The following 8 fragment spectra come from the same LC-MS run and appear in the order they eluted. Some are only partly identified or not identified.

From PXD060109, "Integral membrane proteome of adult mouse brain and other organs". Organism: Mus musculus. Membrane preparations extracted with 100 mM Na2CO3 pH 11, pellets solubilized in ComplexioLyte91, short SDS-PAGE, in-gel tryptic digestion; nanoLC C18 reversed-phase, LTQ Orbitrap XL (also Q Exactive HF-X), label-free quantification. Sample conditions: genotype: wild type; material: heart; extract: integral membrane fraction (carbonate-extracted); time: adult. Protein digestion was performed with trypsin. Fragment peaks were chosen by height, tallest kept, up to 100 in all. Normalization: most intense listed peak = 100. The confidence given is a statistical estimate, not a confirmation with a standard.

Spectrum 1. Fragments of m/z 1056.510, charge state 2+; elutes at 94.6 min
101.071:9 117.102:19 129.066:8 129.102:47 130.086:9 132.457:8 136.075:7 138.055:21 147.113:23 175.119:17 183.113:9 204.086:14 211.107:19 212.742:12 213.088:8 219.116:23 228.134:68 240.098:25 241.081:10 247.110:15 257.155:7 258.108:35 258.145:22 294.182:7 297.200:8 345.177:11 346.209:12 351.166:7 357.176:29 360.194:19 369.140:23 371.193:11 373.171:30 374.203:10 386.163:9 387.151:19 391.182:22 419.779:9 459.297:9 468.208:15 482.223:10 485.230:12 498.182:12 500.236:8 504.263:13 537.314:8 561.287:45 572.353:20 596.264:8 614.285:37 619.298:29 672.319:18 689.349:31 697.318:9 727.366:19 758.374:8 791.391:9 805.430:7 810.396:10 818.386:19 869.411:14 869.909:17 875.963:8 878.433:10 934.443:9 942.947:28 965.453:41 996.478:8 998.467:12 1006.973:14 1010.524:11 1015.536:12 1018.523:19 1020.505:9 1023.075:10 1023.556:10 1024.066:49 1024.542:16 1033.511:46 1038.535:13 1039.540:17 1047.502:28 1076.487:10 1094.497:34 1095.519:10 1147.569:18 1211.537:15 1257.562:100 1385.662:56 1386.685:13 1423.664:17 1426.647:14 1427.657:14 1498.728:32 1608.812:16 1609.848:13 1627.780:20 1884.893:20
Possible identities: {"VQEQELKYEFEQGLS[+27.9949]EK": "90%"}
Molecular formula: C93H142N22O34
Calculated monoisotopic mass: 2111.0059 Da
Source protein: MICOS complex subunit Mic60 (Immt, Q8CAQ8)
Taxon: Mus musculus
Fragment annotation:
* 1257.562 = y10
* 228.134 = b2
* 1385.662 = y11
* 129.102 = y1-H2O
* 561.287 = y5
* 965.453 = y8
* 614.285 = b5
* 258.108 = int. QE
* 1094.497 = y9
* 1498.728 = y12
* 689.349 = y6
* 373.171 = y3-H2O
* 357.176 = b3
* 942.947 = y15++
* 1047.502 = precursor-H2O++
* 240.098 = int. QE-H2O
* 369.140 = int. EQE-H2O
* 147.113 = y1
* 391.182 = y3
* 258.145 = y2-H2O
* 1884.893 = y15
* 1627.780 = y13
* 818.386 = y7
* 1018.523 = b8
* 727.366 = b6
* 387.151 = int. EQE
* 211.107 = b2-NH3
* 672.319 = y6-NH3
* 1147.569 = b9
* 869.909 = y14-NH3++
* 1423.664 = b11
* 468.208 = b4-NH3
* 1006.973 = y16++
* 869.411 = y14-H2O++
* 504.263 = y4
* 485.230 = b4
* 998.467 = y16-NH3++
* 371.193 = int. QEL
* 1076.487 = y9-H2O
* 878.433 = y14++
* 130.086 = y1-NH3
* 101.071 = immonium Q
* 934.443 = y15-NH3++
* 596.264 = b5-H2O
* 500.236 = int. EQEL
* 136.075 = immonium Y

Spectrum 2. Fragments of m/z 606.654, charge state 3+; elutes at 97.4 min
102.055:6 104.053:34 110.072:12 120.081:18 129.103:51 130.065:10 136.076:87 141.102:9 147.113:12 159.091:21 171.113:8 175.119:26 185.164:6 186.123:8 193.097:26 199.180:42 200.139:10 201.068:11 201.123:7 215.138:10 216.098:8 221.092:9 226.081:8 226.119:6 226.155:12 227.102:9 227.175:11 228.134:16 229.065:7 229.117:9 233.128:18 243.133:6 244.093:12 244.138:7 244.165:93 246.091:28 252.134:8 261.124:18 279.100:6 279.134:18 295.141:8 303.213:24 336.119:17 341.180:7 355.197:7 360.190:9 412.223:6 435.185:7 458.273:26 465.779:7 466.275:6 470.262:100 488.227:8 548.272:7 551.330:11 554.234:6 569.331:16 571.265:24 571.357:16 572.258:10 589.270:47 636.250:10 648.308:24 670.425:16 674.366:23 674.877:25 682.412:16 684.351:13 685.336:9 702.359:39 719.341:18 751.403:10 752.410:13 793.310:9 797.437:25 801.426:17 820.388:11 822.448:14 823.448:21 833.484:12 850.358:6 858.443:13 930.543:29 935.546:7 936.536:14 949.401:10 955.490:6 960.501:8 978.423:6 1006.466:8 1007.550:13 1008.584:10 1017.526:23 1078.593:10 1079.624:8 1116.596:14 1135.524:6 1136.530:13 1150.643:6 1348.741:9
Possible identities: {"K[+57.0215]GMNTLVGYDLVPEPK": "60%", "[+57.0215]-KGMNTLVGYDLVPEPK": "10%"}
The fragments leave the site open.
Fragment annotation for the first candidate:
* 470.262 = y4
* 244.165 = y2
* 136.076 = immonium Y
* 129.103 = y1-H2O
* 589.270 = b5
* 702.359 = b6
* 104.053 = immonium M
* 797.437 = y7
* 571.265 = b5-H2O
* 674.366 = a6
* 1017.526 = y9
* 801.426 = b7
* 336.119 = int. GYD
* 569.331 = y5
* 682.412 = y6
* 1116.596 = y10
* 684.351 = b6-H2O
* 1136.530 = b10
* 858.443 = b8
* 147.113 = y1
* 226.155 = y2-H2O
* 572.258 = b5-NH3
* 685.336 = b6-NH3
* 488.227 = b4
* 960.501 = y8
* 295.141 = b5++
* 355.197 = y3-H2O
* 435.185 = int. VGYD
* 102.055 = immonium E
* 226.119 = b2-NH3

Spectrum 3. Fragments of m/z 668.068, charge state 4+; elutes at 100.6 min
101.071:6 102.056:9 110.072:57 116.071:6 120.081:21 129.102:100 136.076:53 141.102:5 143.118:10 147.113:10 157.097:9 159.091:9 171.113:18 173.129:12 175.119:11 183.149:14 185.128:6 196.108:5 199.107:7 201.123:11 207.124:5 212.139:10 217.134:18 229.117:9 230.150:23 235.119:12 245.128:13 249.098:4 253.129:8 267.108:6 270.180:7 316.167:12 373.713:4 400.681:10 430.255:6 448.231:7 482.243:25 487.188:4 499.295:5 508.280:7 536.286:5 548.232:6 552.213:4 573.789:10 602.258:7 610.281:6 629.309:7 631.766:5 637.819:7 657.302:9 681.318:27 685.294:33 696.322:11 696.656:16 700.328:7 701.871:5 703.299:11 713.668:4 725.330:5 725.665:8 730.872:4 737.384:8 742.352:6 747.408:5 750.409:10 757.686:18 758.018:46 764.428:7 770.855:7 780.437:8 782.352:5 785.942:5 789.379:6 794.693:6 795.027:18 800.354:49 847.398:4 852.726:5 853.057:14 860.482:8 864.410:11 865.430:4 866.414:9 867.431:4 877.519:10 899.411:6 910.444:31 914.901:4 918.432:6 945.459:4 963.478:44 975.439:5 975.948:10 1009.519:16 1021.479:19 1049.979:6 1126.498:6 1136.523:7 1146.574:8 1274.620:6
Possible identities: {"LGVEPSHDDC[+57.0215]VSVQHVC[+57.0215]TIVS[+27.9949]FR": "70%", "LGVEPSHDDC[+57.0215]VSVQHVC[+57.0215]T[+27.9949]IVSFR": "20%"}
The fragments leave the site open.
Source protein: Hexokinase-1 (Hk1, P17710)
Taxon: Mus musculus
Fragment annotation for the first candidate:
* 110.072 = immonium H
* 758.018 = y19+++ M+1
* 910.444 = y7
* 120.081 = immonium F
* 757.686 = y19+++
* 171.113 = b2
* 696.656 = y17+++ M+1
* 1009.519 = y8
* 853.057 = y22+++ M+1
* 175.119 = y1
* 696.322 = y17+++
* 975.948 = y16++ M+1
* 573.789 = y9++
* 750.409 = y6
* 143.118 = a2
* 102.056 = immonium E
* 725.665 = y18+++ M+1
* 1146.574 = y9
* 270.180 = b3
* 637.819 = y10++
* 629.309 = y10-NH3++
* 101.071 = immonium Q
* 1274.620 = y10
* 975.439 = y16++
* 852.726 = y22+++
* 536.286 = y4
* 725.330 = y18+++
* 730.872 = y12++

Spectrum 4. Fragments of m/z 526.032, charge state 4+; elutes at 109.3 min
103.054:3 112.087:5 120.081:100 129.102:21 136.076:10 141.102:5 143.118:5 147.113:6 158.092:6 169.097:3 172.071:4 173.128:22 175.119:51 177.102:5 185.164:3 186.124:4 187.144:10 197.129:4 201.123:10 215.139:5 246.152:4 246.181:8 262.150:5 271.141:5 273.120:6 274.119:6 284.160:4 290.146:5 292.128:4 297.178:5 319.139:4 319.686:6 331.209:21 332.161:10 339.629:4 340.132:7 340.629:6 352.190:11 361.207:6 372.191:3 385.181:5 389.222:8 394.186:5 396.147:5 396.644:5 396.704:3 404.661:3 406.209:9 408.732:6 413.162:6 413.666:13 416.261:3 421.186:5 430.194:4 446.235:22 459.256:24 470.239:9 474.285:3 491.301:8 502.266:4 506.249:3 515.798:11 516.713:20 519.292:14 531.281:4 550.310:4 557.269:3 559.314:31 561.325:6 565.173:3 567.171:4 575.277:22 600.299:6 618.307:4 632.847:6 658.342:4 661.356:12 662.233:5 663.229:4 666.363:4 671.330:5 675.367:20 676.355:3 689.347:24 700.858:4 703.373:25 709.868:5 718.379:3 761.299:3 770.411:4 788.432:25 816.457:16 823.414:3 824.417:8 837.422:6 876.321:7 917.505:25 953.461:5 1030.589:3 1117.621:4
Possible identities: {"YK[+57.0215]GIFNGFSITLKEDGVR": "40%", "[+57.0215]-YKGIFNGFSITLKEDGVR": "35%"}
The fragments leave the site open.
Fragment annotation for the first candidate:
* 120.081 = immonium F
* 175.119 = y1
* 559.314 = y10++
* 703.373 = y6
* 917.505 = y8
* 459.256 = y8++
* 575.277 = y5
* 446.235 = y4
* 173.128 = int. SI-CO
* 331.209 = y3
* 816.457 = y7
* 519.292 = b4
* 661.356 = y12++
* 352.190 = y6++
* 515.798 = y9++
* 136.076 = immonium Y
* 332.161 = b2-NH3
* 201.123 = int. SI
* 187.144 = int. IT-CO
* 406.209 = b3
* 491.301 = a4
* 632.847 = y11++
* 837.422 = b7
* 158.092 = y1-NH3
* 274.119 = int. GFS-H2O
* 408.732 = y7++
* 709.868 = y13-NH3++
* 112.087 = immonium R-NH3
* 215.139 = int. IT
* 666.363 = b5
* 197.129 = int. IT-H2O
* 319.139 = int. FNG
* 292.128 = int. GFS
* 502.266 = b4-NH3
* 1117.621 = y10
* 430.194 = int. KEDG
* 550.310 = y10-H2O++
* 172.071 = int. NG
* 557.269 = y5-H2O
* 1030.589 = y9
* 718.379 = y13++

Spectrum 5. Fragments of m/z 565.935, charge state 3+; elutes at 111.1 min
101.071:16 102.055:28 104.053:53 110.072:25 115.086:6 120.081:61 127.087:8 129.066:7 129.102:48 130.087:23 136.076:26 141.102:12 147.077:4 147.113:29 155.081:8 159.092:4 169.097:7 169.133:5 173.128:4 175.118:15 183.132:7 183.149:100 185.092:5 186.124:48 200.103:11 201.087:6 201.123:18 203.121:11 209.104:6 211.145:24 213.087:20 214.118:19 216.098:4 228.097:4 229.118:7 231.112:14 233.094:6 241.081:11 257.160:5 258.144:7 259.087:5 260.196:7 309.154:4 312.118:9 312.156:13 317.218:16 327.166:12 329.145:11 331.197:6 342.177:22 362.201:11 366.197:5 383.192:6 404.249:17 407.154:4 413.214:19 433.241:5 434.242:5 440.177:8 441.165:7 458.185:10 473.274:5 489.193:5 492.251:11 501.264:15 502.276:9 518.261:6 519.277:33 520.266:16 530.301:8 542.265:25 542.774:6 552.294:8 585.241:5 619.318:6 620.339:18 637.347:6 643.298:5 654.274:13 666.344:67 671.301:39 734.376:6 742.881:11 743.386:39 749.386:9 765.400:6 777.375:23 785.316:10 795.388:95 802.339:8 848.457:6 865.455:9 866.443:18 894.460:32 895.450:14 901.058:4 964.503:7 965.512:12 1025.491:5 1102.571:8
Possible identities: {"NVQAEEMVEFS[+27.9949]SGLK": "85%"}
Molecular formula: C72H114N18O27S
Calculated monoisotopic mass: 1694.7822 Da
Source protein: ATP synthase F(1) complex subunit alpha, mitochondrial (Atp5f1a, Q03265)
Taxon: Mus musculus
Fragment annotation:
* 795.388 = y7
* 666.344 = y6
* 120.081 = immonium F
* 104.053 = immonium M
* 186.124 = a2
* 129.102 = y1-H2O
* 671.301 = b6
* 519.277 = y5
* 894.460 = y8
* 147.113 = y1
* 102.055 = immonium E
* 130.087 = y1-NH3
* 777.375 = y7-H2O
* 342.177 = b3
* 413.214 = b4
* 214.118 = b2
* 201.123 = int. VE-CO
* 404.249 = y4
* 317.218 = y3
* 101.071 = immonium Q
* 501.264 = y5-H2O
* 654.274 = b6-NH3
* 329.145 = int. QAE
* 200.103 = int. QA
* 785.316 = b7-NH3
* 458.185 = int. QAEE
* 802.339 = b7
* 258.144 = int. SGL
* 229.118 = int. VE
* 260.196 = y2
* 201.087 = int. AE
* 1025.491 = y9
* 407.154 = int. FS[+27.9949]SG

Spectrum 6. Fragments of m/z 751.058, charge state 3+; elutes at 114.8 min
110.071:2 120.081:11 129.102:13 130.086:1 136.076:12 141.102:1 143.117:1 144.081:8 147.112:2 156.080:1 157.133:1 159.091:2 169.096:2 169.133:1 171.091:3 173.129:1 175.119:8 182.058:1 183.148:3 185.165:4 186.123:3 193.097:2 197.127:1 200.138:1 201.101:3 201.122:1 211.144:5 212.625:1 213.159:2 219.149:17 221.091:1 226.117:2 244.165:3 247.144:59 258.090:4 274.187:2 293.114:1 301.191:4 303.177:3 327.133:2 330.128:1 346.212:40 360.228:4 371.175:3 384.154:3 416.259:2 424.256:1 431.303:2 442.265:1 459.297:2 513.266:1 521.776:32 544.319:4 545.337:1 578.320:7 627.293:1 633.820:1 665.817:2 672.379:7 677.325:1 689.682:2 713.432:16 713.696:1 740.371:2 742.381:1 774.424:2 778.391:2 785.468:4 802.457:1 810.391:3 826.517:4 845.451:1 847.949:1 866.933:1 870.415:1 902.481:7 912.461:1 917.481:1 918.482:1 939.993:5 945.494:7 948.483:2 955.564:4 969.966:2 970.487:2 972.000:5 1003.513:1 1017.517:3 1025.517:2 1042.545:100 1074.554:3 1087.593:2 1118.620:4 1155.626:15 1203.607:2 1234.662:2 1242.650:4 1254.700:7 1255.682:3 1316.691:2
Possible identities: {"IAKDEGANAFFK[+57.0215]GAWSNVLR": "40%"}
Fragment annotation:
* 120.081 = immonium F
* 175.119 = y1
* 902.481 = y8
* 1017.517 = b10
* 1087.593 = y9
* 689.682 = y18+++
* 1234.662 = y10
* 1025.517 = y18-NH3++
* 969.966 = y17++
* 159.091 = immonium W
* 774.424 = y6
* 847.949 = y15++
* 157.133 = a2
* 870.415 = b9
* 845.451 = y7
* 912.461 = y16++
* 866.933 = b16-H2O++

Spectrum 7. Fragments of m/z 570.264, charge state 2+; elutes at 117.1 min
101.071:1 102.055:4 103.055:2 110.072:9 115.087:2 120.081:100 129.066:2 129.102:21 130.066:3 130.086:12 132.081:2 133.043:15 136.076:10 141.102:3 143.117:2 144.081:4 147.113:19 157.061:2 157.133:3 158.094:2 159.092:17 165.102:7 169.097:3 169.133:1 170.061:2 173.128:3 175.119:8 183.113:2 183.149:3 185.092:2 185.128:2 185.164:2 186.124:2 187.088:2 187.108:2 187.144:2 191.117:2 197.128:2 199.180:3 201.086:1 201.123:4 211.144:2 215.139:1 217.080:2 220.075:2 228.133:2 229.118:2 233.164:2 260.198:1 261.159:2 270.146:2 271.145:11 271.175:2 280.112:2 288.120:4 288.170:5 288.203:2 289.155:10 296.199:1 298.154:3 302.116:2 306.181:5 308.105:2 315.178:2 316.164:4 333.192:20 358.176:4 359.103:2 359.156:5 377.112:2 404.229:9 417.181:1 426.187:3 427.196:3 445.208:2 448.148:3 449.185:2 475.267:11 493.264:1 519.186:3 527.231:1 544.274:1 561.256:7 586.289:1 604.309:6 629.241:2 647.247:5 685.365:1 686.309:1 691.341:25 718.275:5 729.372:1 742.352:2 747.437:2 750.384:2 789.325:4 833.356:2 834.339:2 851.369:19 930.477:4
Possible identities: {"[+27.9949]-IFC[+57.0215]SEAAWK": "80%"}
Fragment annotation:
* 120.081 = immonium F
* 691.341 = y6
* 129.102 = y1-H2O
* 333.192 = y2
* 851.369 = y7
* 147.113 = y1
* 159.092 = immonium W
* 133.043 = immonium C(cam)
* 130.086 = y1-NH3
* 271.145 = b2-H2O
* 475.267 = y4
* 289.155 = b2
* 404.229 = y3
* 561.256 = precursor-H2O++
* 604.309 = y5
* 647.247 = b5-H2O
* 359.156 = int. SEAA
* 288.120 = int. SEA
* 789.325 = b7-H2O
* 316.164 = y2-NH3
* 102.055 = immonium E
* 426.187 = y7++
* 448.148 = int. C[+57.0215]SEA
* 449.185 = b3
* 261.159 = a2
* 377.112 = int. C[+57.0215]SE
* 359.103 = int. C[+57.0215]SE-H2O
* 280.112 = int. FC[+57.0215]-CO
* 308.105 = int. FC[+57.0215]
* 834.339 = y7-NH3
* 833.356 = y7-H2O
* 217.080 = int. SE
* 417.181 = y7-H2O++
* 201.086 = int. EA

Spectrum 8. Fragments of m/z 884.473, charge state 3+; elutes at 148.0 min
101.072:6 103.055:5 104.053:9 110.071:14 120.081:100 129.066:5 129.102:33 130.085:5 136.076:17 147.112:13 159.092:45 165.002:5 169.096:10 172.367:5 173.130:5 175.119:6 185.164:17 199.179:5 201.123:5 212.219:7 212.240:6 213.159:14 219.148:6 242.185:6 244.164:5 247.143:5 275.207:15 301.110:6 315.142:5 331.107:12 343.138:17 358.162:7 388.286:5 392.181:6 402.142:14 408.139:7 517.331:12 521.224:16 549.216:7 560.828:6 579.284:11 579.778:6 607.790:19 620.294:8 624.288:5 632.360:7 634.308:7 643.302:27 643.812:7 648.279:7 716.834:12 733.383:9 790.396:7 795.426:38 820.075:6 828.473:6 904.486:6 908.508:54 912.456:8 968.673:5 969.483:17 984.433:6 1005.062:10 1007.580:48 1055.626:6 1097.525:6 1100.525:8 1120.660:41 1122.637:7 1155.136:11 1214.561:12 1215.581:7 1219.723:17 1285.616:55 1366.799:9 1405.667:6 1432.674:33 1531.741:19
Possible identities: {"[+27.9949]-GAWSNVLRGMGGAFVLVLYDEIKK": "40%", "GAWS[+27.9949]NVLRGMGGAFVLVLYDEIKK": "15%"}
The fragments leave the site open.
Fragment annotation for the first candidate:
* 120.081 = immonium F
* 1285.616 = b13
* 908.508 = y7
* 1007.580 = y8
* 159.092 = immonium W
* 1120.660 = y9
* 795.426 = y6
* 129.102 = y1-H2O
* 1432.674 = b14
* 643.302 = b13++
* 1531.741 = b15
* 607.790 = b12++
* 185.164 = int. VL-CO
* 136.076 = immonium Y
* 969.483 = b9
* 343.138 = b3
* 1219.723 = y10
* 521.224 = int. LYDE
* 275.207 = y2
* 213.159 = int. VL
* 147.112 = y1
* 716.834 = b14++
* 517.331 = y4
* 1214.561 = b12
* 1155.136 = y21++
* 579.284 = b11++
* 1005.062 = y18++
* 104.053 = immonium M
* 1366.799 = y11
* 1100.525 = b10
* 912.456 = b8
* 408.139 = int. YDE
* 632.360 = y5
* 634.308 = b13-H2O++
* 358.162 = int. DEI
* 560.828 = y9++
* 392.181 = int. LYD
* 219.148 = int. FV-CO
* 242.185 = int. IK
* 130.085 = y1-NH3
* 388.286 = y3
* 315.142 = a3
* 129.066 = a2
* 247.143 = int. FV